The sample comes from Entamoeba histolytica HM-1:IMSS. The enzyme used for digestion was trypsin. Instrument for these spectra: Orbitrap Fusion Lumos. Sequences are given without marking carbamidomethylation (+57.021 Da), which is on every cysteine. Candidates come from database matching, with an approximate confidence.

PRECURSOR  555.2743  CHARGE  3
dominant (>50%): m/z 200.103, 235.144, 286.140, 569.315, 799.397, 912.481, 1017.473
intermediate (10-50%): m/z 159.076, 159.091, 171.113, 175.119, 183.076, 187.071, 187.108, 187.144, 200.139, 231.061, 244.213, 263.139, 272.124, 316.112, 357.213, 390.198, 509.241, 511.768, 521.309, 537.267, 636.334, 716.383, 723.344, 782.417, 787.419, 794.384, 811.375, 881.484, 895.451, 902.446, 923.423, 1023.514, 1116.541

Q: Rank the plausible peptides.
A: LGDVYVN[+0.9840]DAFGTVHR
Chance of being right: 0.99
Lower-ranked matches: none

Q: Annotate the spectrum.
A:
b2 171.11
y1 175.12
internal GDV 272.12
b3 286.14
y9(2+) 509.24
y5 569.32
y6 716.38
y7 787.42
y8 902.45
y9 1017.47
y10 1116.54

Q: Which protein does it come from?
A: Phosphoglycerate kinase (EHI_188180, C4M192), residues 154 to 168.